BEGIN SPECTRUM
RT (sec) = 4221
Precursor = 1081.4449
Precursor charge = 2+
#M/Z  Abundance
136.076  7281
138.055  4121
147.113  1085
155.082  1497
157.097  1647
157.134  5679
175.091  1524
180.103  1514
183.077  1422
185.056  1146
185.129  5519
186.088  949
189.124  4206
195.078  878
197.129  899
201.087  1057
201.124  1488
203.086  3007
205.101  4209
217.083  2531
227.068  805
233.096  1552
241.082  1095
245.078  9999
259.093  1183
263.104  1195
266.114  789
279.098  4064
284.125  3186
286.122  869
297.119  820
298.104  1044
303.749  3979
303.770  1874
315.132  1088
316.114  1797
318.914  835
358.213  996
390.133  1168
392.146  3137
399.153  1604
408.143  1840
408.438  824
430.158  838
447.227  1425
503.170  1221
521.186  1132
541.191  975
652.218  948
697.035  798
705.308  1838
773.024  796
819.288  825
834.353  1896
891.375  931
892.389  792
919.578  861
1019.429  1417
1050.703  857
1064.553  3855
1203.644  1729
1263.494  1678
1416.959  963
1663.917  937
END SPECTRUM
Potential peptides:
1) AIFDEEEGQDEYDEATMAV (0.90)
Chemical formula: C91H132N20O39S | Error: +3.3 ppm | Bond coverage: 8 of 18 | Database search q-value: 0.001 | Protein match: Anion exchange protein (SLC4A1, Q2Z1P9) | Species: Equus caballus | Measured neutral mass: 2160.875 Da
Annotated peaks: 136.076 imm Y; 157.134 a2; 185.129 b2; 189.124 y2; 297.119 internal-EGQ-H2O; 298.104 internal-EEG-H2O; 315.132 internal-EGQ; 316.114 internal-EEG; 390.133 internal-DEY-H2O; 392.146 internal-FDE; 408.143 internal-DEY; 430.158 internal-EGQD; 447.227 b4; 521.186 internal-FDEE; 705.308 b6; 834.353 b7; 891.375 b8; 1019.429 b9; 1263.494 b11

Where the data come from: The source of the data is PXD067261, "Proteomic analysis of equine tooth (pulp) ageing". The analysed material came from Equus caballus. Recorded for this sample: material: dental pulp of cheek tooth; extract: guanidine hydrochloride extract. Digestion enzyme: trypsin. The experiment used Q Exactive HF as its mass spectrometer.